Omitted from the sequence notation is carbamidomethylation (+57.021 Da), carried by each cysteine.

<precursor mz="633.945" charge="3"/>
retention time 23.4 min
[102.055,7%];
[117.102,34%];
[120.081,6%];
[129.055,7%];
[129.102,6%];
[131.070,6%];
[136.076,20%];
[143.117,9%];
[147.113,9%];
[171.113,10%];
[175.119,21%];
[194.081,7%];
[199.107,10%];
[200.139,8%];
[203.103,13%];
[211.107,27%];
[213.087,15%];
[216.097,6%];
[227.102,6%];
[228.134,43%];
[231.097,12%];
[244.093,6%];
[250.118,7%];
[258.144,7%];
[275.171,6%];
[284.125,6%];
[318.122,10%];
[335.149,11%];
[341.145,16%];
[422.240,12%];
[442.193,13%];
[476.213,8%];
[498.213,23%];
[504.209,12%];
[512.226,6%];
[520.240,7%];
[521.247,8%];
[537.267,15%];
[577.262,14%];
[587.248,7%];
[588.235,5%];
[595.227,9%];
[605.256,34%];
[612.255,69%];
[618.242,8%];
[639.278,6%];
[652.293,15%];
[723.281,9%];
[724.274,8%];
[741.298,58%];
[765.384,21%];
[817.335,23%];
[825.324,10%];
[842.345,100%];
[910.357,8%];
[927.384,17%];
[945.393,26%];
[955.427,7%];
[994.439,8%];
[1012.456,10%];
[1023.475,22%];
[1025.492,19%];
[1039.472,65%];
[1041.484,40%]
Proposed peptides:
  TPENYPN[Deamidated]AGLTENYCR | almost certain
Mods: deamidation on N7
Formula: C80H118N22O30S
Calculated monoisotopic mass: 1898.8105 Da
Backbone bonds with an ion: 12 of 15
Precursor neutral mass: 1898.813 Da
Fragment assignments:
[102.055,7%] = E immonium;
[117.102,34%] = ?;
[120.081,6%] = ?;
[129.055,7%] = ?;
[129.102,6%] = ?;
[131.070,6%] = ?;
[136.076,20%] = Y immonium;
[143.117,9%] = ?;
[147.113,9%] = ?;
[171.113,10%] = a2;
[175.119,21%] = y1;
[194.081,7%] = ?;
[199.107,10%] = b2;
[200.139,8%] = ?;
[203.103,13%] = int(TE-CO);
[211.107,27%] = ?;
[213.087,15%] = int(PN[Deamidated]);
[216.097,6%] = int(EN-CO);
[227.102,6%] = int(PE);
[228.134,43%] = ?;
[231.097,12%] = int(TE);
[244.093,6%] = int(EN);
[250.118,7%] = ?;
[258.144,7%] = ?;
[275.171,6%] = ?;
[284.125,6%] = int(PN[Deamidated]A);
[318.122,10%] = y2-NH3;
[335.149,11%] = y2;
[341.145,16%] = int(PEN);
[422.240,12%] = ?;
[442.193,13%] = b4;
[476.213,8%] = ?;
[498.213,23%] = y3;
[504.209,12%] = int(PENY);
[512.226,6%] = ?;
[520.240,7%] = ?;
[521.247,8%] = ?;
[537.267,15%] = ?;
[577.262,14%] = a5;
[587.248,7%] = b5-H2O;
[588.235,5%] = b5-NH3;
[595.227,9%] = y4-NH3;
[605.256,34%] = b5;
[612.255,69%] = y4;
[618.242,8%] = ?;
[639.278,6%] = y11-H2O 2+;
[652.293,15%] = ?;
[723.281,9%] = y5-H2O;
[724.274,8%] = y5-NH3;
[741.298,58%] = y5;
[765.384,21%] = ?;
[817.335,23%] = b7;
[825.324,10%] = y6-NH3;
[842.345,100%] = y6;
[910.357,8%] = ?;
[927.384,17%] = b9-H2O;
[945.393,26%] = b9;
[955.427,7%] = y7;
[994.439,8%] = y8-H2O;
[1012.456,10%] = y8;
[1023.475,22%] = ?;
[1025.492,19%] = ?;
[1039.472,65%] = ?;
[1041.484,40%] = ?

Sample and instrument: The specimen is from Homo sapiens. Sample conditions: material: high density lipoprotein (HDL) particles; clinical group: healthy control; fraction: SCX salt step 10 mM; method: 2D SCX/RP LC-MS/MS, Q Exactive. The proteins underwent trypsin digestion. Ions fragmented via HCD.